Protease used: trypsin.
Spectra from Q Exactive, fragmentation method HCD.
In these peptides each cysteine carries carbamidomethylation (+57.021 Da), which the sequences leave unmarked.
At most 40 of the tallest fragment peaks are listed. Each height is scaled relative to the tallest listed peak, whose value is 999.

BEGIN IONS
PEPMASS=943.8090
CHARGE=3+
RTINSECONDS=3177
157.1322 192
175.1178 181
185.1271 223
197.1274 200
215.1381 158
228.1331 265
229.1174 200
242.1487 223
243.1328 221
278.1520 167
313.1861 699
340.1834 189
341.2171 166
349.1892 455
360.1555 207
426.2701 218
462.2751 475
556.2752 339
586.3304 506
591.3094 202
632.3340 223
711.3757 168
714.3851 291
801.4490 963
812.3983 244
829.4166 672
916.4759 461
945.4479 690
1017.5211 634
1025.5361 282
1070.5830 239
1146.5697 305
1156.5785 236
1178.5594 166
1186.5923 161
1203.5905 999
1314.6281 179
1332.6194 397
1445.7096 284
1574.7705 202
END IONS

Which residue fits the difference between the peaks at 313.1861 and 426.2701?
The observed gap, 113.0840, agrees with the residue mass of leucine or isoleucine (L/I), 113.0841.

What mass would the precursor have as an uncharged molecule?
2828.405 Da, the result of (m/z minus 1.00728) times 3.

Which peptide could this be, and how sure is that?
ALQISMNAPVMVELEGETDPLEIAMK
ID confidence: 99%
Not ruled out: -

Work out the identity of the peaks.
y11+ = 1203.5905 | y7+ = 801.4490 | b3+ = 313.1861 | b8+ = 829.4166 | y9+ = 1017.5211 | y4+ = 462.2751 | y8+ = 916.4759 | y3+ = 349.1892 | y12+ = 1332.6194 | internal PVMVE = 556.2752 | y10+ = 1146.5697 | y13+ = 1445.7096 | b10+ = 1025.5361 | b8-NH3+ = 812.3983 | b11+ = 1156.5785 | internal LQ = 242.1487 | b2+ = 185.1271 | internal EL = 243.1328 | b4+ = 426.2701 | internal MVE = 360.1555 | y5+ = 591.3094 | y14+ = 1574.7705 | internal VE = 229.1174 | internal PV = 197.1274 | a2+ = 157.1322 | internal PLE = 340.1834 | y12-H2O+ = 1314.6281 | y2+ = 278.1520 | internal EL-CO = 215.1381

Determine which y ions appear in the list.
y2, y3, y4, y5, y7, y8, y9, y10, y11, y12, y13 and y14.

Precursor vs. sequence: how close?
Theoretical m/z = 943.8076, thus error = +1.5 ppm.

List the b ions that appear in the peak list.
b2, b3, b4, b8, b10 and b11.